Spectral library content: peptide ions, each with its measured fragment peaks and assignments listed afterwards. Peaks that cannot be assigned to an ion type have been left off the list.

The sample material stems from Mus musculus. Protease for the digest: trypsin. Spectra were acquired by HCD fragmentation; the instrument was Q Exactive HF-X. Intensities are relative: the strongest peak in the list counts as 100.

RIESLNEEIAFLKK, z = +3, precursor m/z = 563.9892
-----
  102.055: 85 immonium E
  120.081: 17 immonium F
  129.102: 61 y1-H2O
  130.086: 11 y1-NH3
  147.113: 20 y1
  219.114: 10 AF internal
  242.186: 20 LK internal
  244.093: 15 NE internal
  257.198: 8 y2-H2O
  259.093: 9 EE internal
  275.208: 29 y2
  332.197: 19 IAF internal
  360.244: 11 y6^2
  388.292: 19 y3
  399.236: 27 b3
  413.209: 8 b7-NH3^2
  415.761: 15 y7-H2O^2
  421.722: 19 b7^2
  468.257: 14 b4-H2O
  480.282: 14 y8-H2O^2
  486.267: 79 b4
  535.361: 43 y4
  546.310: 9 y9^2
  558.318: 9 parent-NH3^3
  571.357: 21 a5
  599.352: 94 b5
  606.398: 100 y5
  713.394: 80 b6
  719.483: 71 y6
  814.442: 8 a7
  830.516: 9 y7-H2O
  842.438: 58 b7
  848.523: 37 y7
  954.451: 23 b8-NH3
  971.480: 74 b8
  977.571: 20 y8
-----
Posterior probability: 99%